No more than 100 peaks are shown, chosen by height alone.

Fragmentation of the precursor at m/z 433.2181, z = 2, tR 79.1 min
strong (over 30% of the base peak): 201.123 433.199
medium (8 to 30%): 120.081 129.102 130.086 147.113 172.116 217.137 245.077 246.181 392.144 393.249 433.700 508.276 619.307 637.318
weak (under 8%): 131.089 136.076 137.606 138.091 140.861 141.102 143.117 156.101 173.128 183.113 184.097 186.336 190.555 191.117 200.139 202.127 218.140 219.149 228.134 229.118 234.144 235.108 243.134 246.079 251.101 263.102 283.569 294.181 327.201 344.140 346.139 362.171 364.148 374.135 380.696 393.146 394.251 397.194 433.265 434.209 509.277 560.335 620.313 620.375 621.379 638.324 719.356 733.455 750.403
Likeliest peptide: DLEDFVK
Estimated probability: 99%
PTMs: none | Intensity explained: 61% | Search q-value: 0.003 | Source protein: protein disulfide-isomerase (AXG93_763s1270, A0A176WRD3) | Location: 241-247 | Organism: Marchantia polymorpha
Explained peaks: 147.113 -> y1, 246.181 -> y2, 393.249 -> y3, 508.276 -> y4, 637.318 -> y5, 750.403 -> y6, 229.118 -> b2, 129.102 -> y1-H2O, 130.086 -> y1-NH3, 619.307 -> y5-H2O, 201.123 -> a2, 235.108 -> internal-DF-CO, 243.134 -> internal-LE, 245.077 -> internal-ED, 263.102 -> internal-DF, 362.171 -> internal-DFV, 374.135 -> internal-EDF-H2O, 392.144 -> internal-EDF, 120.081 -> imm. F, 131.089 -> y1-NH3 isotope, 202.127 -> a2 isotope, 246.079 -> internal-ED isotope, 393.146 -> internal-EDF isotope, 394.251 -> y3 isotope, 509.277 -> y4 isotope, 620.313 -> y5-H2O isotope, 638.324 -> y5 isotope

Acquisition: This sample is of Marchantia polymorpha origin. Proteolysis: trypsin. Instrument: Orbitrap Exploris 480, HCD.